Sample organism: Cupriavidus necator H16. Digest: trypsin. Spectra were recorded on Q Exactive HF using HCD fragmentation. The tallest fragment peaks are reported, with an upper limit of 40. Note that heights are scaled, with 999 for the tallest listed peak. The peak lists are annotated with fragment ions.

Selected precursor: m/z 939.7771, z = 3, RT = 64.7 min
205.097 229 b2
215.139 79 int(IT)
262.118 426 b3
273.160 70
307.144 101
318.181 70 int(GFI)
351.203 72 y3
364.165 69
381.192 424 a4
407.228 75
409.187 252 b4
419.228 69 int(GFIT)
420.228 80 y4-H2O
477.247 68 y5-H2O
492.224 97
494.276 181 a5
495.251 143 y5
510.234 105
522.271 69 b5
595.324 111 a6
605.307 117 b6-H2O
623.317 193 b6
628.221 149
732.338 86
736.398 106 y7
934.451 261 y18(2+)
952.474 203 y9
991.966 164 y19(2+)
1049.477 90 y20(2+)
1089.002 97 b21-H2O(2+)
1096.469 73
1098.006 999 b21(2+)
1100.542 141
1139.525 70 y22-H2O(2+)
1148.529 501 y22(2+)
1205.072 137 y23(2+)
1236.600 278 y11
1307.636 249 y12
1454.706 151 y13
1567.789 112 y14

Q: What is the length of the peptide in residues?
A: Peptide length = 27 residues.

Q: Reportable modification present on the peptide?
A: None.

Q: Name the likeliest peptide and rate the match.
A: GFGFITPDDGGADLFAHFSEIQGSGFK
Reliability: 99%